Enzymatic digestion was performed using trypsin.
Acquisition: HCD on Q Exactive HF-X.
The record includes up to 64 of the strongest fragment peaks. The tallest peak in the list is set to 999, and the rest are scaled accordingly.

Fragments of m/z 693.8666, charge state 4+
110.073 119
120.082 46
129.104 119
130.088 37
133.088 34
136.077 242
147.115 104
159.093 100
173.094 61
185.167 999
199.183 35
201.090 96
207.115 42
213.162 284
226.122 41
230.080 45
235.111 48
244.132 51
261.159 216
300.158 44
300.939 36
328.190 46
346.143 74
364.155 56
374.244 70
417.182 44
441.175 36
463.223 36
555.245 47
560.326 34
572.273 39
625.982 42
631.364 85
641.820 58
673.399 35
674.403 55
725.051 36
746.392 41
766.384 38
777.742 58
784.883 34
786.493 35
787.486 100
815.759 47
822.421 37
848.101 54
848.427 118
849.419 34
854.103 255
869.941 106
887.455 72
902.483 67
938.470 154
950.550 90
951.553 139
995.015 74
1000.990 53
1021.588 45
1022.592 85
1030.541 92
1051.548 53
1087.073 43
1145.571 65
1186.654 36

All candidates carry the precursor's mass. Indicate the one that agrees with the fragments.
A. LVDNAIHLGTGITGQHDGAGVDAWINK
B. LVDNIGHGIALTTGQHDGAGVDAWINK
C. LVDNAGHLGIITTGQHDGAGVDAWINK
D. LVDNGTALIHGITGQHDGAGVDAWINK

Result: D, LVDNGTALIHGITGQHDGAGVDAWINK. The b and y ion matches total 17 for A, 16 for B, 16 for C and 23 for D.

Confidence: 99%
Marked peaks:
- y1, 147.115
- y2, 261.159
- y3, 374.244
- y4, 560.326
- y5, 631.364
- y6, 746.392
- y8, 902.483
- y10, 1030.541
- y11, 1145.571
- y12^2, 641.820
- y15^2, 784.883
- y17^2, 869.941
- y18^2, 938.470
- y18^3, 625.982
- y19^2, 995.015
- y20^2, 1051.548
- y21^2, 1087.073
- y21^3, 725.051
- y23^3, 777.742
- y24^3, 815.759
- y25^3, 854.103
- b2, 213.162
- b3, 328.190
- y1-H2O, 129.104
- y1-NH3, 130.088
- y2-NH3, 244.132
- a2, 185.167
- int. TA, 173.094
- int. DN, 230.080
- Imm-H, 110.073
- Imm-W, 159.093